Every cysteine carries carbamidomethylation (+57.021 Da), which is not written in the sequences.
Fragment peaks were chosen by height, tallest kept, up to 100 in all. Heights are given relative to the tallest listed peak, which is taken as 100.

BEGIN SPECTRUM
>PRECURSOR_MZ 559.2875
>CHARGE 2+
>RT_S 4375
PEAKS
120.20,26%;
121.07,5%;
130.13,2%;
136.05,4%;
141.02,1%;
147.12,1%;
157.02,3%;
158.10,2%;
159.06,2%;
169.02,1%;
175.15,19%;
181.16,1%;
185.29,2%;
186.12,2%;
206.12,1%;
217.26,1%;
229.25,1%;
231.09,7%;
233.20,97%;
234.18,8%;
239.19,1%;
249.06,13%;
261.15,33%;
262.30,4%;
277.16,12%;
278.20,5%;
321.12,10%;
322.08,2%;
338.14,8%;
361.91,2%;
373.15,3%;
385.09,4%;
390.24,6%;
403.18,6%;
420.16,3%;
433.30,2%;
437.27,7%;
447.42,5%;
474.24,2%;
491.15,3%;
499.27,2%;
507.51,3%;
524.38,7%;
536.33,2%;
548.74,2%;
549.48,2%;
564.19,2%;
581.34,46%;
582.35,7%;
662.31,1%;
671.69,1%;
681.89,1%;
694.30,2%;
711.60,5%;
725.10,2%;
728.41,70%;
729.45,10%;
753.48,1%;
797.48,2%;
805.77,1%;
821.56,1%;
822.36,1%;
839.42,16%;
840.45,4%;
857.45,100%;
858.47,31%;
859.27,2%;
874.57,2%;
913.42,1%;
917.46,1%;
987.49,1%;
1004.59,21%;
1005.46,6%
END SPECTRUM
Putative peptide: LFEFGSVYR
Assignment confidence: 0.99
Modifications: none
Chemical formula: C54H76N12O14
Precursor mass error: +0.0 ppm
Intensity explained: 78%
Bond coverage: 8 of 8
Observed mass: 1116.560 Da
Fragment assignments: 175.15 -> y1+, 338.14 -> y2+, 437.27 -> y3+, 524.38 -> y4+, 581.34 -> y5+, 728.41 -> y6+, 857.45 -> y7+, 1004.59 -> y8+, 261.15 -> b2+, 390.24 -> b3+, 321.12 -> y2-NH3+, 839.42 -> y7-H2O+, 233.20 -> a2+, 120.20 -> Imm-F, 136.05 -> Imm-Y, 582.35 -> y5+ isotope, 729.45 -> y6+ isotope, 858.47 -> y7+ isotope, 1005.46 -> y8+ isotope

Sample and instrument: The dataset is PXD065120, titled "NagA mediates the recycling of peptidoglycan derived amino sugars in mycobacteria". The sample was prepared from Mycolicibacterium smegmatis. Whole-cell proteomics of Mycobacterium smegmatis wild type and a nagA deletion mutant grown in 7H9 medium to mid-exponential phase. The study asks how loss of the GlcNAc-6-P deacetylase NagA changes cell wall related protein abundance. Recorded for this sample: material: whole cells; medium: Middlebrook 7H9; time: mid-exponential phase (OD600 0.8); genotype: wild type. Protease: trypsin. MS instrument: Orbitrap Fusion. Fragment m/z values are accurate only to about 0.5.